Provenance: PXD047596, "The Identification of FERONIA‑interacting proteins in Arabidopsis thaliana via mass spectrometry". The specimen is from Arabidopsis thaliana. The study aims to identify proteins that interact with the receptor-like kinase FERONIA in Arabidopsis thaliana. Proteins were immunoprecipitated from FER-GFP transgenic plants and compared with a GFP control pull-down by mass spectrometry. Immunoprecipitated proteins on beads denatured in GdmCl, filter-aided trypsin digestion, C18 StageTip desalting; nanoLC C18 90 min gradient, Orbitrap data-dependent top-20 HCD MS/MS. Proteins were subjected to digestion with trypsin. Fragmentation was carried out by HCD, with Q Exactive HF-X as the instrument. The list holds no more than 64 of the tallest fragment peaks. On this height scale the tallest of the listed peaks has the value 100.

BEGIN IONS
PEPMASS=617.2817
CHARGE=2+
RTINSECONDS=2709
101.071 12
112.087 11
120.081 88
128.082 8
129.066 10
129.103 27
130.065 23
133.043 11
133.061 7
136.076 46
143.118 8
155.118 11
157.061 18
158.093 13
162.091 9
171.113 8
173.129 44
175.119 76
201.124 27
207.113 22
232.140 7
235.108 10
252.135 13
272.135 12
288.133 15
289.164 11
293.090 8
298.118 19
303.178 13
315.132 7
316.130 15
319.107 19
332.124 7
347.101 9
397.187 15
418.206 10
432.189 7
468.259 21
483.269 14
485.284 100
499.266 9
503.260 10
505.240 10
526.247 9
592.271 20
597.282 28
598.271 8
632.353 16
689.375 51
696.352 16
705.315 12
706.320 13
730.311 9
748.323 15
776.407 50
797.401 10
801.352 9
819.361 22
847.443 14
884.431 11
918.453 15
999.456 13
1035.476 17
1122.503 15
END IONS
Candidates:
- FSDSTVAMYGR [0.99]
Mods: none
Formula: C53H80N14O18S
Theoretical neutral mass: 1232.5496 Da
Mass error: -0.6 ppm
Intensity explained: 30%
Bonds covered: 8 of 10
Marked peaks: 112.087 = immonium R-NH3 | 120.081 = immonium F | 136.076 = immonium Y | 158.093 = y_1-NH3 | 175.119 = y_1 | 207.113 = a_2 | 232.140 = y_2 | 235.108 = b_2 | 332.124 = b_3-H2O | 526.247 = y_4 | 597.282 = y_5 | 696.352 = y_6 | 797.401 = y_7 | 884.431 = y_8 | 999.456 = y_9